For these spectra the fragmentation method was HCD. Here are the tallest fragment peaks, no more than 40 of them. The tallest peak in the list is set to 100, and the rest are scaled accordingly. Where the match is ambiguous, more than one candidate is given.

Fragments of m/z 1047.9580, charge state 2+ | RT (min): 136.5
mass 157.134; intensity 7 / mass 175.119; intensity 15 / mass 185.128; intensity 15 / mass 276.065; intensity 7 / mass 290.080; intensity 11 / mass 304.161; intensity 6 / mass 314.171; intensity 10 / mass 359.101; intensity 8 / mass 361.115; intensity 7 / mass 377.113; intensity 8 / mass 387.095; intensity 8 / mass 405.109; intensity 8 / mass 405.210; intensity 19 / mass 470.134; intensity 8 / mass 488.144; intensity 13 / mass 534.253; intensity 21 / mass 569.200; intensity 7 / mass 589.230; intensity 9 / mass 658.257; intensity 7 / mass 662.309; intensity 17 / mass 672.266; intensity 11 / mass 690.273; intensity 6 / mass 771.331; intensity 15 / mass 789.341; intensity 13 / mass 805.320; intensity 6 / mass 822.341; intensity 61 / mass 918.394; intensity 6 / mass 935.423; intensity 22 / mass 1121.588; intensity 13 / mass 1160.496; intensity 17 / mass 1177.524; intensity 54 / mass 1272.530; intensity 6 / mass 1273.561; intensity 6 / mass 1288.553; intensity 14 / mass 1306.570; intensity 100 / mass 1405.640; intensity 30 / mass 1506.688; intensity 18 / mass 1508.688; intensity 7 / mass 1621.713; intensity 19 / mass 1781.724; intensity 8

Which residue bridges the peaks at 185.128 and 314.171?
The separation is 129.043, consistent with glutamate (E) at residue mass 129.043.

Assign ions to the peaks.
175.12,y1
304.16,y2
405.21,y3
534.25,y4
662.31,y5
822.34,y6
935.42,y7
1177.52,y9
1306.57,y10
1405.64,y11
1506.69,y12
1621.71,y13
1781.72,y14
185.13,b2
314.17,b3
589.23,b5
690.27,b6
789.34,b7
918.39,b8
1160.50,b10
1273.56,b11
805.32,y6-NH3
1288.55,y10-H2O
672.27,b6-H2O
771.33,b7-H2O
157.13,a2
276.07,int(C(+57.02)D)
290.08,int(EC(+57.02))
359.10,int(C(+57.02)DT-H2O)
361.12,int(AEC(+57.02))
377.11,int(C(+57.02)DT)
387.10,int(EC(+57.02)D-H2O)
405.11,int(EC(+57.02)D)

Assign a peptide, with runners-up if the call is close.
LAEC(+57.02)DTVEQNIC(+57.02)QETER
Match confidence: very strong

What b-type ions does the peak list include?
b2, b3, b5, b6, b7, b8, b10 and b11.